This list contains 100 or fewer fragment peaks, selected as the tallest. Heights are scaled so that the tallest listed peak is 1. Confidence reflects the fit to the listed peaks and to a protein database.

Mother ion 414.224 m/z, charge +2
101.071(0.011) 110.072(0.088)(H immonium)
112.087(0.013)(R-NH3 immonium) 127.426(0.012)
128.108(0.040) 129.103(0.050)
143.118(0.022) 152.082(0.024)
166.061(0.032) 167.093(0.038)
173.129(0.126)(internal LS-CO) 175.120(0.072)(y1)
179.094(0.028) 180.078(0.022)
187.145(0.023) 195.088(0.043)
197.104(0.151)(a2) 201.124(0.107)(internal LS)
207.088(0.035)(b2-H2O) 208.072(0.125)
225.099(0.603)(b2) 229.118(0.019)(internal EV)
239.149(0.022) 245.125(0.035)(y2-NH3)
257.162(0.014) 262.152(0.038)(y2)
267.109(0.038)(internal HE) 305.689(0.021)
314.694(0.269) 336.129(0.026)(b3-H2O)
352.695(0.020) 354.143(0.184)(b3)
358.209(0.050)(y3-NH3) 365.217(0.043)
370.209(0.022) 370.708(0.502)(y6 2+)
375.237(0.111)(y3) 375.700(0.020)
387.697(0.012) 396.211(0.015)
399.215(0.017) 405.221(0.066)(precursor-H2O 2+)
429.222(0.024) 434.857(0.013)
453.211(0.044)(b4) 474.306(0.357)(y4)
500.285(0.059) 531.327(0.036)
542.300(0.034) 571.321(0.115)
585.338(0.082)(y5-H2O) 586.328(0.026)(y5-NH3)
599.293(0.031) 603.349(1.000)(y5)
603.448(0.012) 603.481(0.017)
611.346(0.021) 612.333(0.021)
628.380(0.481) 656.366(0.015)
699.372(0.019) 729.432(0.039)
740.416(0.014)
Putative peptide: SHEVLSR
Reliability: 0.99
Other candidates: n/a
Mods: none
Elemental formula: C34H58N12O12
Share of listed intensity explained: 67%
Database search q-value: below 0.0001
From protein: Pyruvate kinase (pyk, Q728T8)
Location: 15-21
Measured neutral mass: 826.433 Da
Stretches of unproven order: none

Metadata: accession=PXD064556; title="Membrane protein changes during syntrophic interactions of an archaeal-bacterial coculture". The study covers Nitratidesulfovibrio vulgaris str. Hildenborough and Methanococcus maripaludis S2. The enzyme used for digestion was trypsin. Spectra from Orbitrap Exploris 480, fragmentation method HCD.